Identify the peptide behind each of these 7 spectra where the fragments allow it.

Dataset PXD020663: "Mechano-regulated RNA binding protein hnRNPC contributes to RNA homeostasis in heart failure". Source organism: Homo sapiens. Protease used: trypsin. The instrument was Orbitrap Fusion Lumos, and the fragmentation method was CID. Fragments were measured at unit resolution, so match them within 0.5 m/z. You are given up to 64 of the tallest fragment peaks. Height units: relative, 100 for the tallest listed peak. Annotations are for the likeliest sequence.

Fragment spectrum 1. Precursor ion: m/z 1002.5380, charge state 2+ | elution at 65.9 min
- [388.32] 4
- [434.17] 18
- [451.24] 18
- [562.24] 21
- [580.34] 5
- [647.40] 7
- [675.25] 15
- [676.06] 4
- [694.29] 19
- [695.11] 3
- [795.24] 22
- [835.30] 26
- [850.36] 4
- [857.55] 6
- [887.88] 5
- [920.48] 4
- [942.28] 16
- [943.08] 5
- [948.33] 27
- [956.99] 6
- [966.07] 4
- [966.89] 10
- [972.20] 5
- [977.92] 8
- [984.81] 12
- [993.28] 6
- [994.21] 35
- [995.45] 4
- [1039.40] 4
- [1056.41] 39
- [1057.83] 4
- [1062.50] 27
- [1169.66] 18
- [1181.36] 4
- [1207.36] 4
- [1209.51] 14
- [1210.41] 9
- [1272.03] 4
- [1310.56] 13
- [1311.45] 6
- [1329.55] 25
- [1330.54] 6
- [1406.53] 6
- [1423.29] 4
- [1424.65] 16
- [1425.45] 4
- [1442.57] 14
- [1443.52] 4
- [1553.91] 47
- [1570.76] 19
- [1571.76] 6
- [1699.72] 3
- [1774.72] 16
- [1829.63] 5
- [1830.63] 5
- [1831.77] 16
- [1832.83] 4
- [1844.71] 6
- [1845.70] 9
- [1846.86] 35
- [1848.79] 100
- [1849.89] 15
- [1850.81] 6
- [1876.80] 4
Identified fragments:
m/z 451.24: y1
m/z 580.34: y2
m/z 694.29: y3
m/z 795.24: y4
m/z 942.28: y5
m/z 1056.41: y6
m/z 1169.66: y7
m/z 1329.55: y8
m/z 1442.57: y9
m/z 1570.76: y10
m/z 434.17: b1
m/z 562.24: b2
m/z 675.25: b3
m/z 835.30: b4
m/z 948.33: b5
m/z 1062.50: b6
m/z 1209.51: b7
m/z 1310.56: b8
m/z 1424.65: b9
m/z 1039.40: y6-NH3
m/z 1406.53: b9-H2O
m/z 647.40: a3
m/z 920.48: a5
m/z 676.06: b3 13C
m/z 695.11: y3 13C
m/z 943.08: y5 13C
m/z 1210.41: b7 13C
m/z 1311.45: b8 13C
m/z 1330.54: y8 13C
m/z 1425.45: b9 13C
m/z 1443.52: y9 13C
m/z 1571.76: y10 13C
Candidate sequences:
  (tmtpro)-EQLC(cam)INFTNEK(tmtpro) [confident]
Modified residues: a TMTpro tag on the N-terminus, carbamidomethylation on C4 and a TMTpro tag on K11
Precursor mass error: -1.4 ppm

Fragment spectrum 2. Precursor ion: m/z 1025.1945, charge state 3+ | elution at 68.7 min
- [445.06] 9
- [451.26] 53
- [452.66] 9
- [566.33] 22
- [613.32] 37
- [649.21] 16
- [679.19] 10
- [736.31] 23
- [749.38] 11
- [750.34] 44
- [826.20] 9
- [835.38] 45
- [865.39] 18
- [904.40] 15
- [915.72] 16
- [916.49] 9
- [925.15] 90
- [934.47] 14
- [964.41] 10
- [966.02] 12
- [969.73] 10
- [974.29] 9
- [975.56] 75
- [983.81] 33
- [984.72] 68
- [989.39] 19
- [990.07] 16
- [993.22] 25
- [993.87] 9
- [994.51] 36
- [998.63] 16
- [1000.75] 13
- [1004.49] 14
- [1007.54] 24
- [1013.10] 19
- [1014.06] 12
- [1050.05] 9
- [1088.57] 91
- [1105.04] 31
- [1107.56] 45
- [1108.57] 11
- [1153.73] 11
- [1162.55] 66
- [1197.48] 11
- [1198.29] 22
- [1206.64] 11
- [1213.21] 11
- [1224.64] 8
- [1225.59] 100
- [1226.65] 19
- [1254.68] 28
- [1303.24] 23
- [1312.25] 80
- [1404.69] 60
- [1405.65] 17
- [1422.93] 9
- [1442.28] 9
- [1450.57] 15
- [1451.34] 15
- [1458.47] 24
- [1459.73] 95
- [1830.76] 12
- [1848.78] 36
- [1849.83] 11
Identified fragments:
m/z 451.26: y1
m/z 566.33: y2
m/z 750.34: y4
m/z 865.39: y5
m/z 994.51: y6
m/z 1107.56: y7
m/z 1206.64: y8
m/z 1404.69: y10
m/z 1848.78: y14
m/z 925.15: y14 2+
m/z 993.87: y15 2+
m/z 1050.05: y16 2+
m/z 1213.21: y20 2+
m/z 649.21: b3
m/z 736.31: b4
m/z 904.40: b6
m/z 452.66: b6 2+
m/z 1088.57: b8
m/z 1225.59: b9
m/z 613.32: b9 2+
m/z 835.38: b13 2+
m/z 934.47: b15 2+
m/z 983.81: b16 2+
m/z 1105.04: b18 2+
m/z 1162.55: b19 2+
m/z 1198.29: b20 2+
m/z 1254.68: b21 2+
m/z 1312.25: b22 2+
m/z 1153.73: b19-H2O 2+
m/z 1303.24: b22-H2O 2+
m/z 1108.57: y7 13C
m/z 1226.65: b9 13C
m/z 1405.65: y10 13C
Candidate sequences:
  (tmtpro)-NTESPAAIHP(ox)C(cam)GNPTVIEDALDK(tmtpro) [likely]

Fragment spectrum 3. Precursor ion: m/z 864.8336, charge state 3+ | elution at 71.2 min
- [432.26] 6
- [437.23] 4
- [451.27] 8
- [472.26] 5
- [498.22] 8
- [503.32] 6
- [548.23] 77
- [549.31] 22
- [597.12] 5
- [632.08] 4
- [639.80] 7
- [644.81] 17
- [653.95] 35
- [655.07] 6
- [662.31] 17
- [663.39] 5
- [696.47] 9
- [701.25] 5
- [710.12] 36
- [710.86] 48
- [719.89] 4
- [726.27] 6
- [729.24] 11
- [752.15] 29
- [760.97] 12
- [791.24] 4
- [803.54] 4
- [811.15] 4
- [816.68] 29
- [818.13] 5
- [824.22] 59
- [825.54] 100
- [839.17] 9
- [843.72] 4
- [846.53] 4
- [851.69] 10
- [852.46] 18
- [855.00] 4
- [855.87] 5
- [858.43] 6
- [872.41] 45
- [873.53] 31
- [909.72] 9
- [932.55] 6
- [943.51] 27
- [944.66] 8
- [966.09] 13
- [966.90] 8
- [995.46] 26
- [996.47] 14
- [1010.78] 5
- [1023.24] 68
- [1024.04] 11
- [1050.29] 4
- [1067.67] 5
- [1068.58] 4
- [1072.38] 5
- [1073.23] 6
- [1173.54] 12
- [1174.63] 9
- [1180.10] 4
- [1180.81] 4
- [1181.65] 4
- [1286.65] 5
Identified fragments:
m/z 451.27: y1
m/z 548.23: y2
m/z 662.31: y3
m/z 872.41: y5
m/z 943.51: y6
m/z 472.26: y6 2+
m/z 1173.54: y8
m/z 1286.65: y9
m/z 653.95: b9 2+
m/z 710.86: b10 2+
m/z 760.97: b11 2+
m/z 825.54: b12 2+
m/z 909.72: b14 2+
m/z 966.09: b15 2+
m/z 1023.24: b16 2+
m/z 644.81: b9-H2O 2+
m/z 549.31: y2 13C
m/z 663.39: y3 13C
m/z 873.53: y5 13C
m/z 944.66: y6 13C
m/z 1174.63: y8 13C
Candidate sequences:
  (tmtpro)-VAP(ox)EEHPILLTEAPLNPK(tmtpro) [possible]
  (tmtpro)-VAPEEHP(ox)ILLTEAPLNPK(tmtpro) [unlikely]
  (tmtpro)-VAPEEH(ox)PILLTEAPLNPK(tmtpro) [unlikely]

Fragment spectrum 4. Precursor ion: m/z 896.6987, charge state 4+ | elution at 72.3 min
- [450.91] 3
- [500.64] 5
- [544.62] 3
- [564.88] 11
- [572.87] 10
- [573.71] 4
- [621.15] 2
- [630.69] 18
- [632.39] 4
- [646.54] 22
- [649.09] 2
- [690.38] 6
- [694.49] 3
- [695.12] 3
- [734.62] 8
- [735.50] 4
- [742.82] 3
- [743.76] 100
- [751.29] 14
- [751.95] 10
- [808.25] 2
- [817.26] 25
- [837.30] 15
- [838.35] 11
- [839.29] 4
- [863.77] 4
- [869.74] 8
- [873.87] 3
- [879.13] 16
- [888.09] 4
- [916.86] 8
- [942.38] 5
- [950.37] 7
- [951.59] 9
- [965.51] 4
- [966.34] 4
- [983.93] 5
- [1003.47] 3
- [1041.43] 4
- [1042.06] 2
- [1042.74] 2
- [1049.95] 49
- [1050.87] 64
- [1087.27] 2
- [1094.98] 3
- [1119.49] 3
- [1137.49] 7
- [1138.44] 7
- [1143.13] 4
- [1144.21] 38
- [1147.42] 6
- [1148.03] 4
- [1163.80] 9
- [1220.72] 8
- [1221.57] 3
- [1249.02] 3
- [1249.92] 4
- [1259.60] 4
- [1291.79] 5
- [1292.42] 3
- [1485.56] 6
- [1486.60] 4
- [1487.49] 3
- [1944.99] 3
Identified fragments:
m/z 690.38: y5
m/z 837.30: y6
m/z 950.37: y7
m/z 1087.27: y8
m/z 1144.21: y9
m/z 572.87: y9 2+
m/z 1259.60: y10
m/z 630.69: y10 2+
m/z 1485.56: y12
m/z 743.76: y12 2+
m/z 1042.06: y17 2+
m/z 450.91: b2 2+
m/z 564.88: b4 2+
m/z 1291.79: b5
m/z 646.54: b5 2+
m/z 751.29: b7 2+
m/z 817.26: b8 2+
m/z 1049.95: b12 2+
m/z 1220.72: b15 2+
m/z 1249.02: b16 2+
m/z 879.13: b17 3+
m/z 916.86: b18 3+
m/z 1050.87: b21-H2O 3+
m/z 734.62: y12-H2O 2+ or y12-NH3 2+
m/z 838.35: y6 13C
m/z 1486.60: y12 13C
Candidate sequences:
  (tmtpro)-YK(tmtpro)VEYPIMYSTDPEN(deam)GHIFNC(cam)IQR [confident]
Modified residues: a TMTpro tag on the N-terminus, a TMTpro tag on K2, deamidation on N15 and carbamidomethylation on C21
Precursor mass error: -3.2 ppm
Source protein: Glutathione S-transferase 3, mitochondrial (MGST3, O14880)

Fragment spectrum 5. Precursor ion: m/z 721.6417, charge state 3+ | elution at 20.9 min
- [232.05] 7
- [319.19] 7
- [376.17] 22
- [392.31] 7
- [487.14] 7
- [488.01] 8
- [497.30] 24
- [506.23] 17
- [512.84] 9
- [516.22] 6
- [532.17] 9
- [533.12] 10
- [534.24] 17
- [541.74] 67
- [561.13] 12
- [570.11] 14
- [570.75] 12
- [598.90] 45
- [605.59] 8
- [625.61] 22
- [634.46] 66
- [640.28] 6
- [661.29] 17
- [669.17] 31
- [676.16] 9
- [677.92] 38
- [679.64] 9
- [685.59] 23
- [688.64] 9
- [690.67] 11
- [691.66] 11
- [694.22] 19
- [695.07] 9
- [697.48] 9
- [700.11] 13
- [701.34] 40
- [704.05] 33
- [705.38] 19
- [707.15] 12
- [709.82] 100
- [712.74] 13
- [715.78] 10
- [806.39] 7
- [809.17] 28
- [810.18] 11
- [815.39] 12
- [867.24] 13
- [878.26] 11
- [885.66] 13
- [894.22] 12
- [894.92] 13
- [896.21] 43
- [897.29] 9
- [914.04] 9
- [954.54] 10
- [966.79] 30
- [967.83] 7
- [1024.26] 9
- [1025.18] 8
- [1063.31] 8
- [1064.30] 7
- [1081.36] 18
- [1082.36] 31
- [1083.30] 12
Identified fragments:
m/z 232.05: y2
m/z 319.19: y3
m/z 376.17: y4
m/z 534.24: y6
m/z 694.22: y7
m/z 809.17: y8
m/z 896.21: y9
m/z 1024.26: y11
m/z 512.84: y11 2+
m/z 1081.36: y12
m/z 605.59: y14 2+
m/z 392.31: b1
m/z 506.23: b3
m/z 707.15: b6
m/z 867.24: b7
m/z 1082.36: b10
m/z 570.11: b11 2+
m/z 598.90: b12 2+
m/z 634.46: b13 2+
m/z 677.92: b14 2+
m/z 815.39: b16 2+
m/z 894.22: b18 2+
m/z 966.79: b20 2+
m/z 516.22: y6-H2O
m/z 878.26: y9-H2O
m/z 1063.31: y12-H2O
m/z 806.39: b16-H2O 2+
m/z 914.04: b19-H2O 2+
m/z 715.78: precursor-H2O 3+
m/z 695.07: y7 13C
m/z 810.18: y8 13C
m/z 897.29: y9 13C
m/z 1083.30: b10 13C
Candidate sequences:
  (tmtpro)-SGGSGGC(cam)SGAGGASN(deam)C(cam)GTGSGR [confident]
Modified residues: a TMTpro tag on the N-terminus, carbamidomethylation on C7, deamidation on N15 and carbamidomethylation on C16
Precursor mass error: -0.2 ppm
Source protein: Signal peptidase complex subunit 2 (SPCS2, Q15005)

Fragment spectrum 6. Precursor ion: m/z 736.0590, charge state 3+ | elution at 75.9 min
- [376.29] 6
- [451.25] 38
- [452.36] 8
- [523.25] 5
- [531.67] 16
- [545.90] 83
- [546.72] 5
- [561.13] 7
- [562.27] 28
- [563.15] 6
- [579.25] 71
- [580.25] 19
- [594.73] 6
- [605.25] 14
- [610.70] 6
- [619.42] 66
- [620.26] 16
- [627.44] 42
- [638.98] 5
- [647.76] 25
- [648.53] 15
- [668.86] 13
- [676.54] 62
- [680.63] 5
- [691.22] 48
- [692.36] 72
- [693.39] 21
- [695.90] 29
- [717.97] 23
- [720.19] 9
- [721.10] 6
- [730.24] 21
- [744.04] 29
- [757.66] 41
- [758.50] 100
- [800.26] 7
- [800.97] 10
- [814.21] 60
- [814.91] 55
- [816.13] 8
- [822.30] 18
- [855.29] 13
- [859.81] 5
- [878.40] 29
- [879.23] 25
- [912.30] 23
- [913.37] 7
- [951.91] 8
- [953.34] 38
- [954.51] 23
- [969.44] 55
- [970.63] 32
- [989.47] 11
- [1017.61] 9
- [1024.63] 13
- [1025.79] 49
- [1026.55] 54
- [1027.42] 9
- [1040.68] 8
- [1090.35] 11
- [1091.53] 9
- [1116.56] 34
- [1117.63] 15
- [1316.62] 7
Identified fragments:
m/z 451.25: y1
m/z 579.25: y2
m/z 692.36: y3
m/z 855.29: y4
m/z 912.30: y5
m/z 969.44: y6
m/z 1116.56: y7
m/z 627.44: y8 2+
m/z 758.50: y10 2+
m/z 859.81: y12 2+
m/z 376.29: b1
m/z 691.22: b4
m/z 822.30: b5
m/z 953.34: b6
m/z 1090.35: b7
m/z 545.90: b7 2+
m/z 619.42: b8 2+
m/z 647.76: b9 2+
m/z 676.54: b10 2+
m/z 757.66: b11 2+
m/z 814.21: b12 2+
m/z 878.40: b13 2+
m/z 562.27: y2-NH3
m/z 730.24: precursor-H2O 3+
m/z 452.36: y1 13C
m/z 563.15: y2-NH3 13C
m/z 580.25: y2 13C
m/z 693.39: y3 13C
m/z 913.37: y5 13C
m/z 954.51: b6 13C
m/z 970.63: y6 13C
m/z 1091.53: b7 13C
m/z 1117.63: y7 13C
Candidate sequences:
  (tmtpro)-ALSN(deam)MMHFGGYIQK(tmtpro) [confident]
Modified residues: a TMTpro tag on the N-terminus, deamidation on N4 and a TMTpro tag on K14
Precursor mass error: -0.9 ppm
Source protein: Troponin T, cardiac muscle (TNNT2, P45379)

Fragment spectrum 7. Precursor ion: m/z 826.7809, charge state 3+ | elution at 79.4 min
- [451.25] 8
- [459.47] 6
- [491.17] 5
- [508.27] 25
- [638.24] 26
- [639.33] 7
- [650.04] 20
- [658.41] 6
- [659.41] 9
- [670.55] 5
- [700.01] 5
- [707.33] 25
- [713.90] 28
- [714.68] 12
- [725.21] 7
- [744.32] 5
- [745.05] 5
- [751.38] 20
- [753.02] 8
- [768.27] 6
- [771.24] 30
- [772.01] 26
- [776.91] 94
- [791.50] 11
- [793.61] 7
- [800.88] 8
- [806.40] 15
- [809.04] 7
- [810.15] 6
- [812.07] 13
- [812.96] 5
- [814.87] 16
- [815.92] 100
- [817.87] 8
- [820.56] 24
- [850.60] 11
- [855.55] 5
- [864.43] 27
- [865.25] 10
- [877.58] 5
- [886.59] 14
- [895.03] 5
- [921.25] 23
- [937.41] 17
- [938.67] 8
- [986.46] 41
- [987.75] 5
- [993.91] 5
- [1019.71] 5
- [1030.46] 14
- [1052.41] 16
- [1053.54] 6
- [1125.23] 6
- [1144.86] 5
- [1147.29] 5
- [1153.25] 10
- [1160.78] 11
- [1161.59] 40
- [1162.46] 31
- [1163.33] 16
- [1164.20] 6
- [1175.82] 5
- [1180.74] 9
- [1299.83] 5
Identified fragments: none
Candidate sequences: no reliable match